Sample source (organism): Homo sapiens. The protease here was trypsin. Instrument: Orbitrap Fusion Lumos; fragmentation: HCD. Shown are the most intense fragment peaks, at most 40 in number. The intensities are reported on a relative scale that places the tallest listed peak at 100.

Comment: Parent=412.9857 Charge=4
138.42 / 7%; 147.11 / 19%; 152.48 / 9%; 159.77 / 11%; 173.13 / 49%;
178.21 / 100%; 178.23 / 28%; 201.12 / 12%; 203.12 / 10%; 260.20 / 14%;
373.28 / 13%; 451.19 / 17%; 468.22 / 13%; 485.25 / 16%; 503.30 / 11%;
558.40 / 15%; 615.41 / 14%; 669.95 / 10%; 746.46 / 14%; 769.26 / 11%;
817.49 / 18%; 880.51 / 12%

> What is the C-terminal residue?
K (lysine).

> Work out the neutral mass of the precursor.
(m/z − 1.00728) × 4 = 1647.914 Da.

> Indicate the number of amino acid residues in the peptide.
13 residues.

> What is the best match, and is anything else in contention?
KQNNFSLAMK(gg)LLK
P(correct): 0.99
Close rivals: none close

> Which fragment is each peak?
147.11 y1; 260.20 y2; 373.28 y3; 468.22 b4-NH3; 485.25 b4; 615.41 y4; 746.46 y5; 817.49 y6